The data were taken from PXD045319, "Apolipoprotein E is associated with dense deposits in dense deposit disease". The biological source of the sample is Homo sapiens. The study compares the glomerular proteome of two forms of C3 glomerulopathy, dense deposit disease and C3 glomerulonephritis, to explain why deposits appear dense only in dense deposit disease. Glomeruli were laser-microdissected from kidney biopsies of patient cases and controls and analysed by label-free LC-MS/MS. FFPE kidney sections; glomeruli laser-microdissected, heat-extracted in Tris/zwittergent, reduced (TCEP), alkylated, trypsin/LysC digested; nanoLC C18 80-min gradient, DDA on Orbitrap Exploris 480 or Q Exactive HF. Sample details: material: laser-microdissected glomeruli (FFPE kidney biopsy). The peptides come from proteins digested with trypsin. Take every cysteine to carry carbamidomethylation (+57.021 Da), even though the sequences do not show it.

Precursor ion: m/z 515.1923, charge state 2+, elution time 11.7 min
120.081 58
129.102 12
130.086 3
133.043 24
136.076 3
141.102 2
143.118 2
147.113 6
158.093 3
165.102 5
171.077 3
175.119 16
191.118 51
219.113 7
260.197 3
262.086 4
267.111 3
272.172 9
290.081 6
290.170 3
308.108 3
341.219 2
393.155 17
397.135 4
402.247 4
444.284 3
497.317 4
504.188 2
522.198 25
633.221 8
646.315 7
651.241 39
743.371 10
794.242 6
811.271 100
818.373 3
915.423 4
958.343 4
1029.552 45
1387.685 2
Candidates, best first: no reliable match